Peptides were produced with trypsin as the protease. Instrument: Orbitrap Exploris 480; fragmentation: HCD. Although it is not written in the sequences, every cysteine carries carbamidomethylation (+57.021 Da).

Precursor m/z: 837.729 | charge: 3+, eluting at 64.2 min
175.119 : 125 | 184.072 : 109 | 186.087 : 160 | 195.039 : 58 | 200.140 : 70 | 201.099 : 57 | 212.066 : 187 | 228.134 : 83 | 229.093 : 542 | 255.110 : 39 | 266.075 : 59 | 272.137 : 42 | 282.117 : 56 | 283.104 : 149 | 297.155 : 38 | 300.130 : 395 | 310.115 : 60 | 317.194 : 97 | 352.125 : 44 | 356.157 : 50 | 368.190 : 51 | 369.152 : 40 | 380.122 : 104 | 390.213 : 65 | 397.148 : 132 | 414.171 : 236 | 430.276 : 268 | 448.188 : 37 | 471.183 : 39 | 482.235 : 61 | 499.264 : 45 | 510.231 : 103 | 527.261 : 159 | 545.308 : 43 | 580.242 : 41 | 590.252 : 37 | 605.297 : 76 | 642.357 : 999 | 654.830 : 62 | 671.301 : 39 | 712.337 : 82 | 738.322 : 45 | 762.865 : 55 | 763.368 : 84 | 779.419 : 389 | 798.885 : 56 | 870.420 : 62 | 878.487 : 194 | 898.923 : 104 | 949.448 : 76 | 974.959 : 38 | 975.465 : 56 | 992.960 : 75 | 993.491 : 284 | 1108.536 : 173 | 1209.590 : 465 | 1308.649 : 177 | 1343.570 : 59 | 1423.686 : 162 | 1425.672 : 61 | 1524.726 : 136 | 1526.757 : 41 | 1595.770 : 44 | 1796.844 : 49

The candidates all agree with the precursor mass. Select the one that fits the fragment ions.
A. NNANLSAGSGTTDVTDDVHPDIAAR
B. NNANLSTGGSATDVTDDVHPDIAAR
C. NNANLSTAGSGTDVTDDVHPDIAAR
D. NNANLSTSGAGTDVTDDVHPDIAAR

The answer is NNANLSTGGSATDVTDDVHPDIAAR, option B.

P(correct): 99%
Ions assigned:
* 175.119 = y1
* 186.087 = internal NA
* 200.140 = internal NL-28
* 201.099 = a2
* 212.066 = b2-17
* 228.134 = internal NL
* 229.093 = b2
* 272.137 = a3
* 282.117 = b3-18
* 283.104 = b3-17
* 300.130 = b3
* 317.194 = y3
* 390.213 = y7^2+
* 397.148 = b4-17
* 414.171 = b4
* 430.276 = y4
* 499.264 = a5
* 510.231 = b5-17
* 527.261 = b5
* 545.308 = y5
* 605.297 = y11^2+
* 642.357 = y6
* 654.830 = y12^2+
* 712.337 = y13^2+
* 762.865 = y14^2+
* 763.368 = y14^2+ M+1
* 779.419 = y7
* 870.420 = y17^2+
* 878.487 = y8
* 898.923 = y18^2+
* 949.448 = y19^2+
* 992.960 = y20^2+
* 993.491 = y9
* 1108.536 = y10
* 1209.590 = y11
* 1308.649 = y12
* 1423.686 = y13
* 1524.726 = y14
* 1595.770 = y15
* 1796.844 = y18